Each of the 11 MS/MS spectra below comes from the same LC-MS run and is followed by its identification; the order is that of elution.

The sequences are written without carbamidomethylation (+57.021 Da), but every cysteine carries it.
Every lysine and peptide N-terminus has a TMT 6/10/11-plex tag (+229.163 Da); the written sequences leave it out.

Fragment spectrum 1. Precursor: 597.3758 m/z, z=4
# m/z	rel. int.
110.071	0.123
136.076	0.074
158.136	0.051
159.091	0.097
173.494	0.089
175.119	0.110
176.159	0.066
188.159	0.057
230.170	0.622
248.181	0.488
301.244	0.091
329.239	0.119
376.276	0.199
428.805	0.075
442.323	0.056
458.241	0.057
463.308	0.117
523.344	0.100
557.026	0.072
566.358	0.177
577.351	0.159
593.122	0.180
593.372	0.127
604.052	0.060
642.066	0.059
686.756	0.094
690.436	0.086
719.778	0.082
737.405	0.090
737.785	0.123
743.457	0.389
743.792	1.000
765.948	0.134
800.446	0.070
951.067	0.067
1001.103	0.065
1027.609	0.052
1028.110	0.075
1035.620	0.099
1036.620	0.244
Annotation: 376.276 is y1+ | 463.308 is y2+ | 577.351 is y3+ | 690.436 is y4+ | 765.948 is y9++ | 686.756 is y12+++ | 329.239 is b1+ | 442.323 is b2+ | 428.805 is b4++ | 523.344 is b8+++ | 566.358 is b9+++ | 604.052 is b10+++ | 642.066 is b11+++ | 301.244 is a1+ | 593.122 is parent-NH3++++ | 230.170 is cleaved tag | 593.372 is parent-NH3++++ 13C
Best hit: VLGKPKQEELNSK
Posterior probability: 99%
Mass error: -1.1 ppm | Intensity explained: 40%

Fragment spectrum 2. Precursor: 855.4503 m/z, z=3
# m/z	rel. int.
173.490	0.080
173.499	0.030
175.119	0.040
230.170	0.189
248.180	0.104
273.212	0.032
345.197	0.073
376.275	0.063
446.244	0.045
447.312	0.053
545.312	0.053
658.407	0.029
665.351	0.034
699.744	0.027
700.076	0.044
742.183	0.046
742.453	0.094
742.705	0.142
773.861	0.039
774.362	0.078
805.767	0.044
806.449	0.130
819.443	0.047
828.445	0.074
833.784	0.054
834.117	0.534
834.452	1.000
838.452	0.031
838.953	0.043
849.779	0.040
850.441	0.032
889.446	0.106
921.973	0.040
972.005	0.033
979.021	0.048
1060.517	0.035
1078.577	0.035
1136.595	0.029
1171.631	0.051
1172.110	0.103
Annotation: 376.275 is y1+ | 447.312 is y2+ | 838.452 is y13++ | 345.197 is b1+ | 446.244 is b2+ | 545.312 is b3+ | 889.446 is b6+ | 1060.517 is b8+ | 665.351 is b10++ | 921.973 is b15++ | 658.407 is y4-CH4SO+ | 806.449 is y13-CH4SO++ | 834.117 is parent-CH4SO+++ | 849.779 is parent-NH3+++ | 230.170 is cleaved tag | 834.452 is parent-CH4SO+++ 13C | 838.953 is y13++ 13C
Best hit: DTVTQDNGIRPSSLEQM(ox)AK
Posterior probability: 99%
Mass error: -1.0 ppm | Intensity explained: 66%

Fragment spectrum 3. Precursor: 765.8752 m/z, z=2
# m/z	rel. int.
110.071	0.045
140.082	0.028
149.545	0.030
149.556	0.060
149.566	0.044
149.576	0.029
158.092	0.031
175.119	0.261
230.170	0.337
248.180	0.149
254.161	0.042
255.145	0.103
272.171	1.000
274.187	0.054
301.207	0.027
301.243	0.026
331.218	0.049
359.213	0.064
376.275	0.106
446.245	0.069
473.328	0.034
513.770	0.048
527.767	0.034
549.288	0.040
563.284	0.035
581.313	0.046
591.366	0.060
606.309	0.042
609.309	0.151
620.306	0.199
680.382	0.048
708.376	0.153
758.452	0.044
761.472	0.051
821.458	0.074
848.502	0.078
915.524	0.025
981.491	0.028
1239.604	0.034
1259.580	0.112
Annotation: 175.119 is y1+ | 272.171 is y2+ | 359.213 is b1+ | 446.245 is b2+ | 609.309 is b3+ | 708.376 is b4+ | 821.458 is b5+ | 981.491 is b6+ | 1259.580 is b8+ | 158.092 is y1-NH3+ | 254.161 is y2-H2O+ | 255.145 is y2-NH3+ | 331.218 is a1+ | 581.313 is a3+ | 680.382 is a4+ | 230.170 is cleaved tag
Best hit: ESYVLCYDPR
Posterior probability: 99%
Mass error: -1.9 ppm | Intensity explained: 66%

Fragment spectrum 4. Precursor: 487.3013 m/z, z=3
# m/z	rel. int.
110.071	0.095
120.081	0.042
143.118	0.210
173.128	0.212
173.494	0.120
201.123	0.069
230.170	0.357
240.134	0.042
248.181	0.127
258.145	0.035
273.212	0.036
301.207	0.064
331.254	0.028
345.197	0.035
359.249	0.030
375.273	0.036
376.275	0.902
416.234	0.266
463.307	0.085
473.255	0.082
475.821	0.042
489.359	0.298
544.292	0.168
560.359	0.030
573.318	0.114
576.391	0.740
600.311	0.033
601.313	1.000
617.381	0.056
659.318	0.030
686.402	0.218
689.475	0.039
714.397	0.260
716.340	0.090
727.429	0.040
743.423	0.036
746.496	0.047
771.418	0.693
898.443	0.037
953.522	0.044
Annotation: 376.275 is y1+ | 489.359 is y2+ | 576.391 is y3+ | 689.475 is y4+ | 746.496 is y5+ | 301.207 is b1+ | 416.234 is b2+ | 544.292 is b4+ | 601.313 is b5+ | 714.397 is b6+ | 771.418 is b7+ | 359.249 is y1-NH3+ | 953.522 is b9-H2O+ | 273.212 is a1+ | 573.318 is a5+ | 686.402 is a6+ | 743.423 is a7+ | 173.128 is internal IS-CO | 201.123 is internal IS | 240.134 is internal GIS-H2O | 258.145 is internal GIS | 230.170 is cleaved tag
Best hit: ADAGGLGISIK
Posterior probability: 98%
Mass error: +0.6 ppm | Intensity explained: 82%

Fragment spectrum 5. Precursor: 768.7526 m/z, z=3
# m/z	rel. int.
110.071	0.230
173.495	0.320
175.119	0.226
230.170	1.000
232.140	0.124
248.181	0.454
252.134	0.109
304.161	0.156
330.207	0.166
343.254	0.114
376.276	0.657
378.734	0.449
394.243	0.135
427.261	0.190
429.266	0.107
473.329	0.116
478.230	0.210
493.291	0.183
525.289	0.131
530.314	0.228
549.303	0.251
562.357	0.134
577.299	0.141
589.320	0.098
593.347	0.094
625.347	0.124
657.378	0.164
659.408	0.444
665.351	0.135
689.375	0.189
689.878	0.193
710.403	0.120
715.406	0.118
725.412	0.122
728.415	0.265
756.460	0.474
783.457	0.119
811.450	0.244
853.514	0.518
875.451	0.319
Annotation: 376.276 is y1+ | 562.357 is y2+ | 659.408 is y3+ | 330.207 is y3++ | 756.460 is y4+ | 378.734 is y4++ | 853.514 is y5+ | 427.261 is y5++ | 715.406 is y11++ | 429.266 is b2+ | 530.314 is b3+ | 728.415 is b5+ | 875.451 is b6+ | 710.403 is b5-H2O+ | 811.450 is b6-CH4SO+ | 252.134 is internal PPG | 478.230 is internal PPGPE | 577.299 is internal PPGPEV | 230.170 is cleaved tag
Best hit: AQTPTM(ox)PPGPEVPPPWK
Posterior probability: 99%
Mass error: -1.3 ppm | Intensity explained: 62%

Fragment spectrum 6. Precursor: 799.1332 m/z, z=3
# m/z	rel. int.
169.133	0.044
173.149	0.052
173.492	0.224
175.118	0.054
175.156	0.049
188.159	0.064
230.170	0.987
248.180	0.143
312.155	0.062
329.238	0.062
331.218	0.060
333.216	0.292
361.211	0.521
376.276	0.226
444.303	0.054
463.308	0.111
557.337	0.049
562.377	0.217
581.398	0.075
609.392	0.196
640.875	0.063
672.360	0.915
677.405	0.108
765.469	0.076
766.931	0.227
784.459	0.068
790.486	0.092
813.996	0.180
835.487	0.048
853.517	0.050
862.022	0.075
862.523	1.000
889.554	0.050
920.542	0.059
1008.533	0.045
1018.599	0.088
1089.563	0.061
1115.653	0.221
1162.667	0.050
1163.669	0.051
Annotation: 376.276 is y1+ | 463.308 is y2+ | 562.377 is y3+ | 677.405 is y4+ | 790.486 is y5+ | 889.554 is y6+ | 1018.599 is y7+ | 1115.653 is y8+ | 765.469 is y10++ | 813.996 is y11++ | 862.523 is y12++ | 361.211 is b1+ | 557.337 is b3+ | 672.360 is b4+ | 640.875 is b8++ | 853.517 is y12-H2O++ | 333.216 is a1+ | 312.155 is internal PVD | 609.392 is internal PPGK | 835.487 is internal PPGKPE | 230.170 is cleaved tag
Best hit: MPVDPPGKPEVIDVSK
Posterior probability: 99%
Mass error: -1.0 ppm | Intensity explained: 79%

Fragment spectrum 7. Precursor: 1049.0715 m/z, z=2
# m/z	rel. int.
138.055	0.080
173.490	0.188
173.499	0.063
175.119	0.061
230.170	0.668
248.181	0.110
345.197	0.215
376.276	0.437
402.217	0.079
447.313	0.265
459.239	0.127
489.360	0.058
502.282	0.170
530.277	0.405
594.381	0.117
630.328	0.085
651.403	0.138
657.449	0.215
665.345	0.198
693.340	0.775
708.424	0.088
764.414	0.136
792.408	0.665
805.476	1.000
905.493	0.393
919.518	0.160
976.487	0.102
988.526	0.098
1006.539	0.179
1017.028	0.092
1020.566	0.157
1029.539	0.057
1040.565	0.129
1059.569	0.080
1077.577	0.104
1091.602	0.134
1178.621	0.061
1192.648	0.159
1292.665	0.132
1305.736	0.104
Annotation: 376.276 is y1+ | 447.313 is y2+ | 594.381 is y3+ | 651.403 is y4+ | 708.424 is y5+ | 805.476 is y6+ | 919.518 is y7+ | 1020.566 is y8+ | 1091.602 is y9+ | 1192.648 is y10+ | 1305.736 is y11+ | 345.197 is b1+ | 402.217 is b2+ | 459.239 is b3+ | 530.277 is b4+ | 693.340 is b5+ | 792.408 is b6+ | 905.493 is b7+ | 1006.539 is b8+ | 1077.577 is b9+ | 1178.621 is b10+ | 1292.665 is b11+ | 988.526 is b8-H2O+ | 1059.569 is b9-H2O+ | 502.282 is a4+ | 665.345 is a5+ | 764.414 is a6+ | 1040.565 is parent-NH3++ | 230.170 is cleaved tag
Best hit: DGGAYVLTATNPGGFAK
Posterior probability: 99%
Mass error: -1.1 ppm | Intensity explained: 87%

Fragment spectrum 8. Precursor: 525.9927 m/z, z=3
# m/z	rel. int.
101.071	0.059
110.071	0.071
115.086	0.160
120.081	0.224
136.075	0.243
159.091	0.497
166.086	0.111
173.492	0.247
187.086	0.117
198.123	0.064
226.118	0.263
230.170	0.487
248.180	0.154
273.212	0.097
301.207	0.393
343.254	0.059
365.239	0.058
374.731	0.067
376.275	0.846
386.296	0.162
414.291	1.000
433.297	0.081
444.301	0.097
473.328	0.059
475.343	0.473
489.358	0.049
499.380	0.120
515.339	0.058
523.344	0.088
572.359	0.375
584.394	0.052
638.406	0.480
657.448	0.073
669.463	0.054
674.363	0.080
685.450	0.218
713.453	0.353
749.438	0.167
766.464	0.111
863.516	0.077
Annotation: 376.275 is y1+ | 475.343 is y2+ | 638.406 is y3+ | 766.464 is y4+ | 863.516 is y5+ | 301.207 is b1+ | 414.291 is b2+ | 713.453 is b4+ | 749.438 is y4-NH3+ | 273.212 is a1+ | 386.296 is a2+ | 499.380 is a3+ | 198.123 is internal PQ-CO | 226.118 is internal PQ | 101.071 is imm. Q | 136.075 is imm. Y | 159.091 is imm. W | 230.170 is cleaved tag
Best hit: AIIWPQYVK
Posterior probability: 99%
Mass error: -1.7 ppm | Intensity explained: 70%

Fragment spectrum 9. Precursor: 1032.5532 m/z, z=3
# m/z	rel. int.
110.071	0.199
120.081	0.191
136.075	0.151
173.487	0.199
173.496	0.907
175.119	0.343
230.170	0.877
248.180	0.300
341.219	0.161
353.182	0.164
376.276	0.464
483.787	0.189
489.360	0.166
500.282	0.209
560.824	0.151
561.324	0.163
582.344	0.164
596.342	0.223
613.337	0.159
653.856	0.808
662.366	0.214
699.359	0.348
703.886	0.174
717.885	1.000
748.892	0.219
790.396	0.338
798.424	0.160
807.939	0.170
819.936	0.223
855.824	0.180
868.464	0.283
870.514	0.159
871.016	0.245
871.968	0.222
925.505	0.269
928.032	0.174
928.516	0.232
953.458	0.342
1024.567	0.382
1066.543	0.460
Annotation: 175.119 is y1+ | 925.505 is y8+ | 1024.567 is y9+ | 790.396 is b5+ | 953.458 is b6+ | 1066.543 is b7+ | 699.359 is b10++ | 748.892 is b11++ | 798.424 is b12++ | 110.071 is imm. H | 136.075 is imm. Y | 230.170 is cleaved tag
Best hit: VTACEYLPPHVVVYVDVPVPEIQSR
Posterior probability: 90%
Mass error: +0.4 ppm | Intensity explained: 34%

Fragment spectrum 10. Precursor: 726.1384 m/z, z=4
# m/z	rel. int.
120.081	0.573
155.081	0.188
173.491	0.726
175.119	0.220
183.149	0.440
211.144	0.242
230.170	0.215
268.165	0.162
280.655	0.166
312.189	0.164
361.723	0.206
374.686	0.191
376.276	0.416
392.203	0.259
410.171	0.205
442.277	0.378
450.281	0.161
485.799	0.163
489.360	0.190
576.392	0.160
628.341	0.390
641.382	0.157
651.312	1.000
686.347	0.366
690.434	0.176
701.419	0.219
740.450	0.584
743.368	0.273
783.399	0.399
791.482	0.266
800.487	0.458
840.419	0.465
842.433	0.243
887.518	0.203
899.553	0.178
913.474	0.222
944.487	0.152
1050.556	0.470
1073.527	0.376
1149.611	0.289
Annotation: 175.119 is y1+ | 686.347 is y6+ | 783.399 is y7+ | 392.203 is y7++ | 840.419 is y8+ | 1050.556 is y10+ | 651.312 is b4+ | 944.487 is b7+ | 1073.527 is b8+ | 268.165 is internal IGP | 120.081 is imm. F | 230.170 is cleaved tag
Best hit: FGCGPPVEIGPILAVDPLGPPTSPER
Posterior probability: 90%
Mass error: -2.2 ppm | Intensity explained: 38%

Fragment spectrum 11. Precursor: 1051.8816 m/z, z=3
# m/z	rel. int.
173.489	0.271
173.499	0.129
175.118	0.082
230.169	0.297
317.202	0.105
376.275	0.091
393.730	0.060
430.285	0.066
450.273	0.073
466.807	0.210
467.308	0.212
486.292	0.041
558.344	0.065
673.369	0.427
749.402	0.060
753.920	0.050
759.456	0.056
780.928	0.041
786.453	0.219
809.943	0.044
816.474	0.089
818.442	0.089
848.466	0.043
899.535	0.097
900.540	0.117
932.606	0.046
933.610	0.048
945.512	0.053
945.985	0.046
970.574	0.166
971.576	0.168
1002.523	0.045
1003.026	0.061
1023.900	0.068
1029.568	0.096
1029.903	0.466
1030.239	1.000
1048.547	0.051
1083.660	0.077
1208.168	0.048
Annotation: 376.275 is y1+ | 759.456 is y5+ | 816.474 is y6+ | 945.512 is y7+ | 317.202 is b1+ | 749.402 is b5+ | 848.466 is b6+ | 1048.547 is b8+ | 430.285 is y2-NH3+ | 558.344 is y3-NH3+ | 230.169 is cleaved tag
Best hit: SADFVVEAIGDDVGTLGFSVEGPSQAK
Posterior probability: 90%
Mass error: -1.7 ppm | Intensity explained: 18%

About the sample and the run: Sample from Sus scrofa domesticus. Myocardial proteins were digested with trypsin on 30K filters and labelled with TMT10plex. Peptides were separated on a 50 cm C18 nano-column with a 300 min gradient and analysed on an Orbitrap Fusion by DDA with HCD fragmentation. Conditions of this sample: strain: Large White; material: myocardial tissue. Proteins were proteolysed with trypsin. For these measurements the instrument was Orbitrap Fusion and fragmentation was done by HCD.